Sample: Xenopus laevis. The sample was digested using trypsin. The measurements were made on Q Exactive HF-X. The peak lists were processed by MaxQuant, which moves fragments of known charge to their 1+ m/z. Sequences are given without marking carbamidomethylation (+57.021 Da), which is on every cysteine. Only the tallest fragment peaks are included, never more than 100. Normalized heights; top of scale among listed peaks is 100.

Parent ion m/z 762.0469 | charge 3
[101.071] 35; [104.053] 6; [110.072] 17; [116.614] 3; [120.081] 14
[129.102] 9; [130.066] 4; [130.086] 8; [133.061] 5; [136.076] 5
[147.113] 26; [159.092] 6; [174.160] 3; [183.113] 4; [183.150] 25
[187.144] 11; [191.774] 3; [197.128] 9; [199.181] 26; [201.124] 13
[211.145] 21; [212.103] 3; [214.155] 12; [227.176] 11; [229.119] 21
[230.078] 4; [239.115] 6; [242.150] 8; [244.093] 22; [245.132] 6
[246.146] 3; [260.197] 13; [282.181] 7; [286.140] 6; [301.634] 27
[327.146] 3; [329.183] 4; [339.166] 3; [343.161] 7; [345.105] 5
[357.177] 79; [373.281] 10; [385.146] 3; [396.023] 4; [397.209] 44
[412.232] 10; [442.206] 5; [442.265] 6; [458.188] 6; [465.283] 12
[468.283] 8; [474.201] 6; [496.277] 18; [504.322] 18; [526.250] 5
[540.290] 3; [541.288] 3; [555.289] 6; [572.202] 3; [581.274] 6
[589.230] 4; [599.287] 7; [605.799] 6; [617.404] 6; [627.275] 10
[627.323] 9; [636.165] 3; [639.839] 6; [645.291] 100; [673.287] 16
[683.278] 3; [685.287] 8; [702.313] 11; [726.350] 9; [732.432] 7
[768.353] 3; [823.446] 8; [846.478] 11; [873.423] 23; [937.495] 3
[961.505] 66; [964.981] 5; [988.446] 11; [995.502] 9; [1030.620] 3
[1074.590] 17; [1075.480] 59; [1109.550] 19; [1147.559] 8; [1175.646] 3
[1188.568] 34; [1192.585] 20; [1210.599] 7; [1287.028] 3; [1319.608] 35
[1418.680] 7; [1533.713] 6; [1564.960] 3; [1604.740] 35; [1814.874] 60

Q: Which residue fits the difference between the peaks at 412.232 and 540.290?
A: With a residue mass of 128.059, glutamine (Q) matches the gap of 128.058.

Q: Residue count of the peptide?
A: Number of residues: 20.

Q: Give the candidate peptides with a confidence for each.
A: IDQLPIADVMISDFGEQHQK
Posterior probability: 0.99

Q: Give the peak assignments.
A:
357.177: b3
1814.874: y16
1075.480: y9
397.209: int PIAD
1319.608: y11
101.071: imm Q
1604.740: y14
1188.568: y10
147.113: y1
873.423: y7
229.119: b2
496.277: int PIADV
110.072: imm H
120.081: imm F
201.124: a2
988.446: y8
412.232: y3
726.350: y6
129.102: y1-H2O
627.323: int PIADVM
130.086: y1-NH3
1418.680: y12
282.181: int PIA
1533.713: y13
286.140: int ADV
104.053: imm M
329.183: a3
540.290: y4
339.166: b3-H2O

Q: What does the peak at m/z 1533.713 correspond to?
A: The annotation at m/z 1533.713 is y13, which stands for the last 13 residues (DVMISDFGEQHQK), charge 1+.

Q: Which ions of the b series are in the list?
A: b2 and b3.

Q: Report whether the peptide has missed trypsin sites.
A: The peptide contains none.

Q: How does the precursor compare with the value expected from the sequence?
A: Calc. m/z 762.0475, error -0.7 ppm.